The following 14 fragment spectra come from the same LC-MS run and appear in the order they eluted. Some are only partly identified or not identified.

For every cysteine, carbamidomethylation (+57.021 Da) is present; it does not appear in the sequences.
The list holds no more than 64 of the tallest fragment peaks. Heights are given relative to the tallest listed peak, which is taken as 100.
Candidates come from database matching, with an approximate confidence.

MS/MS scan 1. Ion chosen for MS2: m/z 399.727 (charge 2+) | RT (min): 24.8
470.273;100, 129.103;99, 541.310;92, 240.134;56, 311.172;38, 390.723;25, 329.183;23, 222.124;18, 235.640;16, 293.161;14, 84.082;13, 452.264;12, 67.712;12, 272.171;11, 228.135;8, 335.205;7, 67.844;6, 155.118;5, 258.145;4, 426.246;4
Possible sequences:
* EKAPTPR (99%)
Chemical formula: C34H59N11O11 | Calculated monoisotopic mass: 797.4396 Da | Precursor neutral mass: 797.439 Da
Assigned peaks: 84.082 (immonium K-NH3) | 235.640 (y4++) | 240.134 (b2-H2O+) | 258.145 (b2+) | 272.171 (y2+) | 311.172 (b3-H2O+) | 329.183 (b3+) | 335.205 (y6++) | 390.723 (p-H2O++) | 452.264 (y4-H2O+) | 470.273 (y4+) | 541.310 (y5+)

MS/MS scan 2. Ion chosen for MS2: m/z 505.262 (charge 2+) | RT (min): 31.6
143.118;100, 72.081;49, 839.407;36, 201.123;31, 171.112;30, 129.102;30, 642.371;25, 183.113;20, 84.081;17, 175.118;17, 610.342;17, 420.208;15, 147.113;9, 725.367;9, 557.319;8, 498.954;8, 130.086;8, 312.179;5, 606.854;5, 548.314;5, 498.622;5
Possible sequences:
* AVNDGQIHR (99%)
Chemical formula: C41H68N16O14 | Calculated monoisotopic mass: 1008.5101 Da | Precursor neutral mass: 1008.509 Da
Assigned peaks: 72.081 (immonium V) | 143.118 (a2+) | 171.112 (b2+) | 175.118 (y1+) | 312.179 (y2+) | 420.208 (y7++) | 610.342 (y5+) | 725.367 (y6+) | 839.407 (y7+)

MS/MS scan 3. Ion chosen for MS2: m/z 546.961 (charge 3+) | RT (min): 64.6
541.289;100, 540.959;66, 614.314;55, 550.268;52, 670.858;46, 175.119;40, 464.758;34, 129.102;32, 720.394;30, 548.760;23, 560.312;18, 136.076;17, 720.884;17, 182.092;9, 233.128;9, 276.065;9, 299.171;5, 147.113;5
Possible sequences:
* QAVIKAGQYAYRDR (90%)
Chemical formula: C72H115N23O21 | Calculated monoisotopic mass: 1637.8638 Da | Precursor neutral mass: 1637.861 Da
Assigned peaks: 136.076 (immonium Y) | 175.119 (y1+) | 182.092 (b2-H2O+) | 299.171 (b3+) | 540.959 (p-H2O+++) | 541.289 (p-NH3+++) | 550.268 (y9++) | 614.314 (y10++) | 670.858 (y11++) | 720.394 (y12++)

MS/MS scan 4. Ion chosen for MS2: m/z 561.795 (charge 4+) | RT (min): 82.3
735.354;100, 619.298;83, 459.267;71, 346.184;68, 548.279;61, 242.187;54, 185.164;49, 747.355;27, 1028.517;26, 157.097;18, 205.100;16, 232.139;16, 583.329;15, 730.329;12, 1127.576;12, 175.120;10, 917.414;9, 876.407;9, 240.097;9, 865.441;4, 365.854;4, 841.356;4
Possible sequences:
* LKPGQKPQQTYVEQCLNGR (90%)
Chemical formula: C96H158N30O30S | Calculated monoisotopic mass: 2243.1481 Da | Precursor neutral mass: 2243.151 Da
Assigned peaks: 175.120 (y1+) | 232.139 (y2+) | 242.187 (b2+) | 346.184 (y3+) | 459.267 (y4+) | 619.298 (y5+) | 730.329 (y6-NH3+) | 747.355 (y6+) | 876.407 (y7+)

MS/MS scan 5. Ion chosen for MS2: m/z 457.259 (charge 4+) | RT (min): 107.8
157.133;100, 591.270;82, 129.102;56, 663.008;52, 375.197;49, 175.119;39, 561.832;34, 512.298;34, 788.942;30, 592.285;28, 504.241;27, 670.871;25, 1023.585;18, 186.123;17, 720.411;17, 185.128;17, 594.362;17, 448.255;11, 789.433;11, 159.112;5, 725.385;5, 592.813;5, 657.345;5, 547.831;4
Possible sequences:
* GKLVSRPVGEVLSEAER (90%)
Chemical formula: C78H136N24O26 | Calculated monoisotopic mass: 1825.0058 Da | Precursor neutral mass: 1825.007 Da
Assigned peaks: 175.119 (y1+) | 186.123 (b2+) | 375.197 (y3+) | 504.241 (y4+) | 512.298 (b10++) | 561.832 (b11++) | 591.270 (y5+) | 1023.585 (b10+)

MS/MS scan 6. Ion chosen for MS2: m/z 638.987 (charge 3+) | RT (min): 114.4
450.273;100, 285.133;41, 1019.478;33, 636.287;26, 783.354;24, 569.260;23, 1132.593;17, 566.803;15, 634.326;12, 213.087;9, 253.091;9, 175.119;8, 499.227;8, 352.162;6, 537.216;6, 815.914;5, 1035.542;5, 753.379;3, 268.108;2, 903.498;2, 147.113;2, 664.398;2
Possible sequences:
* FHHDVFPDQQELFKK (99%)
Chemical formula: C90H127N23O24 | Calculated monoisotopic mass: 1913.9424 Da | Precursor neutral mass: 1913.939 Da
Assigned peaks: 147.113 (y1+) | 213.087 (int PD) | 253.091 (int HD) | 285.133 (b2+) | 352.162 (int HDV) | 499.227 (int HDVF) | 537.216 (b4+) | 566.803 (y9++) | 636.287 (b5+) | 664.398 (y5+) | 783.354 (b6+) | 815.914 (y13++) | 903.498 (y7-NH3+) | 1035.542 (y8+) | 1132.593 (y9+)

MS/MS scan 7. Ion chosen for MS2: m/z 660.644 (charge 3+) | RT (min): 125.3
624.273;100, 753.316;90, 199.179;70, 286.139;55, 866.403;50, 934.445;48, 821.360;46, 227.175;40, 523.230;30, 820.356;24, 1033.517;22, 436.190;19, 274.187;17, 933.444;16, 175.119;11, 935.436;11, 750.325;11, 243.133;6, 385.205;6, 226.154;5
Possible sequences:
* LILEDEDGTQLETSCTR (90%)
Chemical formula: C80H134N22O34S | Calculated monoisotopic mass: 1978.9154 Da | Precursor neutral mass: 1978.910 Da
Assigned peaks: 175.119 (y1+) | 199.179 (a2+) | 227.175 (b2+) | 243.133 (int LE) | 436.190 (y3+) | 523.230 (y4+) | 624.273 (y5+) | 753.316 (y6+) | 866.403 (y7+)

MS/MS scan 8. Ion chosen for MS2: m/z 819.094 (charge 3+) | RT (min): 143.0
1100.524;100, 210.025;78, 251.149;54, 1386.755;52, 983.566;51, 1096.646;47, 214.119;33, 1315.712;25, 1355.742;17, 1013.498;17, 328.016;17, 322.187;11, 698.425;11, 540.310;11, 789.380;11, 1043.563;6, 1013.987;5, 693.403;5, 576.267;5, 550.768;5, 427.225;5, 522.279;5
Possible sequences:
* LRELFAQQGLAQPDVNVADQSR (60%)
Precursor neutral mass: 2454.260 Da
Assigned peaks: 427.225 (int QQGL) | 522.279 (b9++) | 550.768 (y10++) | 576.267 (y5+) | 789.380 (y7+) | 1043.563 (b9+) | 1100.524 (y10+) | 1355.742 (b12+)

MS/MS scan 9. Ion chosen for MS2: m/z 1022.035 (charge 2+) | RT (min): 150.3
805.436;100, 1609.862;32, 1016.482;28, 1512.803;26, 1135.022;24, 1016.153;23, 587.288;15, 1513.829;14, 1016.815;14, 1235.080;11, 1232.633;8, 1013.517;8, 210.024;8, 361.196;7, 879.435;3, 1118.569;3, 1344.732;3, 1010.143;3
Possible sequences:
* AFTNPPAILTSTNKPEWR (90%)
Chemical formula: C93H143N25O27 | Calculated monoisotopic mass: 2042.0585 Da | Precursor neutral mass: 2042.055 Da
Assigned peaks: 361.196 (y2+) | 587.288 (y4+) | 805.436 (y14++) | 1013.517 (p-NH3++) | 1118.569 (y9+) | 1344.732 (y11+) | 1512.803 (y13+) | 1609.862 (y14+)

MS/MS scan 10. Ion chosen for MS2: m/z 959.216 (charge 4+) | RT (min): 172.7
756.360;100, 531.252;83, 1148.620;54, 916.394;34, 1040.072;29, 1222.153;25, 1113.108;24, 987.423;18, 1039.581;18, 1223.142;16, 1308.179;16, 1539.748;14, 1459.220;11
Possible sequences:
* INQLVVRPTLQTTRDDNIFAFGDCAACPQPGSDR as its M+1 isotope (90%)
Chemical formula: C162H258N50O54S2 | Calculated monoisotopic mass: 3831.8421 Da | Precursor neutral mass: 3832.835 Da (M+1 peak)
Assigned peaks: 531.252 (y5+) | 756.360 (y7+) | 916.394 (y8+) | 987.423 (y9+) | 1039.581 (b18++) | 1113.108 (b19++) | 1148.620 (b20++) | 1222.153 (b21++) | 1308.179 (b23++) | 1459.220 (b26++)

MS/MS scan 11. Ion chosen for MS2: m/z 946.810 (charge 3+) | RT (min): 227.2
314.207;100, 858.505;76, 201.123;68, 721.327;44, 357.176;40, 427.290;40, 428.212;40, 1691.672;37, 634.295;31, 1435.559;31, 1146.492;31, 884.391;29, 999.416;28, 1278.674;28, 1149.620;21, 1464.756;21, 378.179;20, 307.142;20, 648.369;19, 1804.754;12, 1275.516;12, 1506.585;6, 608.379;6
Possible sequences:
* SILILGAGPIVIGQACEFDYSGAQACK (99%)
Chemical formula: C125H200N32O39S2 | Calculated monoisotopic mass: 2837.4092 Da | Precursor neutral mass: 2837.408 Da
Assigned peaks: 201.123 (b2+) | 307.142 (y2+) | 314.207 (b3+) | 378.179 (y3+) | 427.290 (b4+) | 634.295 (y6+) | 721.327 (y7+) | 884.391 (y8+) | 999.416 (y9+) | 1146.492 (y10+) | 1275.516 (y11+) | 1435.559 (y12+) | 1506.585 (y13+) | 1691.672 (y15+) | 1804.754 (y16+)

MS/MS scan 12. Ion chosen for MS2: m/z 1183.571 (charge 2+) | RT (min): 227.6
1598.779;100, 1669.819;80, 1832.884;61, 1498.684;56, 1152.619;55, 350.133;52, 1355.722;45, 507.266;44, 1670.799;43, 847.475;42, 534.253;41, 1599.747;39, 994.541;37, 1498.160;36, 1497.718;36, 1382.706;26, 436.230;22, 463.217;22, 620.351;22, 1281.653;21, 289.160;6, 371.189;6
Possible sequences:
* AYDLAYATDTESAFGGIIAFNR (99%)
Chemical formula: C107H156N26O35 | Calculated monoisotopic mass: 2365.1226 Da | Precursor neutral mass: 2365.127 Da
Assigned peaks: 289.160 (y2+) | 350.133 (b3+) | 436.230 (y3+) | 463.217 (b4+) | 507.266 (y4+) | 534.253 (b5+) | 620.351 (y5+) | 847.475 (y8+) | 994.541 (y9+) | 1152.619 (y11+) | 1281.653 (y12+) | 1382.706 (y13+) | 1497.718 (y14+) | 1598.779 (y15+) | 1669.819 (y16+) | 1832.884 (y17+)

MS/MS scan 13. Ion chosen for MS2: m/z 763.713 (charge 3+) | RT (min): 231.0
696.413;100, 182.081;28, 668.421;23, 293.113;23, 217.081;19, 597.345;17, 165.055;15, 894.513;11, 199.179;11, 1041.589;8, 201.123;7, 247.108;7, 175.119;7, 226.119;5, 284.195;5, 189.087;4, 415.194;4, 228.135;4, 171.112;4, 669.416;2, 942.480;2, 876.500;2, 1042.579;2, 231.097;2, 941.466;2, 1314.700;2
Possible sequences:
* RLQAAGVPTFCLTEFSLSEY (90%)
Chemical formula: C103H157N25O32S | Calculated monoisotopic mass: 2288.1147 Da | Precursor neutral mass: 2288.117 Da
Assigned peaks: 182.081 (y1+) | 189.087 (int SE-CO) | 201.123 (int SL) | 217.081 (int SE) | 228.135 (int AGV) | 231.097 (int TE) | 293.113 (y2-H2O+) | 597.345 (b6+) | 668.421 (a7+) | 696.413 (b7+) | 876.500 (b9-H2O+) | 894.513 (b9+) | 1041.589 (b10+) | 1314.700 (b12+)

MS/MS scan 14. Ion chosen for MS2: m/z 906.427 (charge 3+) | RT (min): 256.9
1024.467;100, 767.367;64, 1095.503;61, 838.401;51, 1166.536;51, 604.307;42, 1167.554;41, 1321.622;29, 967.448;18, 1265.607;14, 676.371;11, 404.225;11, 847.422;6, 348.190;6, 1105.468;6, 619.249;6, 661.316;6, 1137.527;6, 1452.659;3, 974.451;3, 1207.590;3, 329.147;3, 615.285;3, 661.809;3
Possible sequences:
* ALYPGYWDVAAGGMVAAGEAYAESAAR (90%)
Chemical formula: C122H177N31O38S | Calculated monoisotopic mass: 2716.2592 Da | Precursor neutral mass: 2716.259 Da
Assigned peaks: 329.147 (int AAGE) | 348.190 (b3+) | 404.225 (y4+) | 604.307 (y6+) | 619.249 (int PGYWD) | 767.367 (y7+) | 838.401 (y8+) | 967.448 (y9+) | 1024.467 (y10+) | 1095.503 (y11+) | 1166.536 (y12+) | 1207.590 (b11+) | 1265.607 (y13+) | 1321.622 (b13+) | 1452.659 (b14+)

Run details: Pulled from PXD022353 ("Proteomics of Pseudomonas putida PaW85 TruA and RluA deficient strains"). Origin (species): Pseudomonas putida KT2440. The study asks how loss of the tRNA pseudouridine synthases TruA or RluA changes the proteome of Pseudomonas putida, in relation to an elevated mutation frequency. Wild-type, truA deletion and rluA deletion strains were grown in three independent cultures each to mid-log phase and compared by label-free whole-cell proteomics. The peptides result from digestion with trypsin. The data come from LTQ Orbitrap XL.